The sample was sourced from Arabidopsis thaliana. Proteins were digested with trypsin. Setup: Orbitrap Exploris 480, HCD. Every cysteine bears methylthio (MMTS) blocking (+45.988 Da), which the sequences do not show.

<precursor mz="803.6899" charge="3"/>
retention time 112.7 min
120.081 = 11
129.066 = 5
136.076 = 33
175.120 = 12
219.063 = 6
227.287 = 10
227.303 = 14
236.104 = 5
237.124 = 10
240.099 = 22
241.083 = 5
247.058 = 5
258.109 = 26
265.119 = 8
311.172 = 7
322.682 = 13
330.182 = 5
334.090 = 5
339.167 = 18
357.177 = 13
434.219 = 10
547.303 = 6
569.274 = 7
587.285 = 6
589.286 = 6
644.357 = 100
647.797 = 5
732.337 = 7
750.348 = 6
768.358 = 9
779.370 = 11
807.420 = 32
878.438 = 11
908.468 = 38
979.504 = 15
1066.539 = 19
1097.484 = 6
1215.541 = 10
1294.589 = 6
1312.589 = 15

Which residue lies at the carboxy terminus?
Arginine, i.e. R.

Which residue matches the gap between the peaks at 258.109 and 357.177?
The gap comes to 99.068. The residue that fits is valine (V), residue mass 99.068.

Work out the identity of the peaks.
- F immonium, 120.081
- Y immonium, 136.076
- y1, 175.120
- internal PC-CO, 219.063
- internal TY-CO, 237.124
- b2-H2O, 240.099
- b2-NH3, 241.083
- internal PC, 247.058
- b2, 258.109
- internal TY, 265.119
- y5 2+, 322.682
- internal PCS, 334.090
- b3-H2O, 339.167
- b3, 357.177
- y3, 434.219
- y4, 547.303
- b5-H2O, 587.285
- y5, 644.357
- y11-H2O 2+, 647.797
- b6-H2O, 750.348
- b6, 768.358
- y6, 807.420
- y7, 908.468
- y8, 979.504
- y9, 1066.539
- b9, 1097.484
- y10, 1215.541
- y11-H2O, 1294.589
- y11, 1312.589

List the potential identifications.
#1 EQVFTYVDDPCSATYPLMQR | 99%

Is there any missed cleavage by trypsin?
None.

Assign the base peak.
What appears at m/z 644.357 is y5, namely the last 5 residues (PLMQR), charge 1+.